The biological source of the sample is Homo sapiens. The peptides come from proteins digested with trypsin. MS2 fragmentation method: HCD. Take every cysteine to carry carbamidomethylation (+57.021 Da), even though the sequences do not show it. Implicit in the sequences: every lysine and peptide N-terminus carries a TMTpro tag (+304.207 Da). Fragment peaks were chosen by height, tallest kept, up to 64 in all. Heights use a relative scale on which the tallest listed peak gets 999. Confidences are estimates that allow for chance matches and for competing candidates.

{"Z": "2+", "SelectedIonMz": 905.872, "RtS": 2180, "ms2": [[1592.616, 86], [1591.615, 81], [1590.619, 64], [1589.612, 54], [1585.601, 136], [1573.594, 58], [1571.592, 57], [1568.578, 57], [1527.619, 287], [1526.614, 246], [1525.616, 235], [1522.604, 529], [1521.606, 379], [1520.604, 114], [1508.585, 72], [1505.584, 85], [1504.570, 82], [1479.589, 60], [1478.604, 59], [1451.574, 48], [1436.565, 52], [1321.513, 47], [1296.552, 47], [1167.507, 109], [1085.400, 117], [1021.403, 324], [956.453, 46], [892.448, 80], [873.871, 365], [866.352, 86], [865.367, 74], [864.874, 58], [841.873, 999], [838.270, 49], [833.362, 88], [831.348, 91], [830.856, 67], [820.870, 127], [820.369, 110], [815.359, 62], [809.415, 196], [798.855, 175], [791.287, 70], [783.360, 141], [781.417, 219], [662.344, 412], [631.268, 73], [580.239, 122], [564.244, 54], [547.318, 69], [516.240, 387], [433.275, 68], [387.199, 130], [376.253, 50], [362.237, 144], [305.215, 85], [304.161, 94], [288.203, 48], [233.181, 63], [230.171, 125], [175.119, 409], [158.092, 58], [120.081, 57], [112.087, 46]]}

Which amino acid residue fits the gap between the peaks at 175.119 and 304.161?
The difference is 129.042, which corresponds to glutamate (E), residue mass 129.043.

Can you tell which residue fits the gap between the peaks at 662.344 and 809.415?
Between the peaks lies a gap of 147.071, matching phenylalanine (F), for which the residue mass is 147.068.

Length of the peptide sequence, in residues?
12 amino acid residues.

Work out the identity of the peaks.
175.119 → y1+
304.161 → y2+
580.239 → y4+
362.237 → b1+
433.275 → b2+
547.318 → b3+
662.344 → b4+
809.415 → b5+
956.453 → b6+
158.092 → y1-NH3+
387.199 → y3-CH4SO+
516.240 → y4-CH4SO+
631.268 → y5-CH4SO+
838.270 → y6-NH3+
1085.400 → y8-CH4SO+
892.448 → b6-CH4SO+
1167.507 → b8-CH4SO+
1296.552 → b9-CH4SO+
781.417 → a5+
873.871 → prec-CH4SO++
112.087 → Imm-R-NH3
120.081 → Imm-F
305.215 → whole tag

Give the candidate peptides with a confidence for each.
GANDFM[Oxidation]CDEM[Oxidation]ER (0.99)

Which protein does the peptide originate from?
T-complex protein 1 subunit alpha (TCP1, P17987), residues 379 to 390.

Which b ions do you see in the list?
b1, b2, b3, b4, b5 and b6.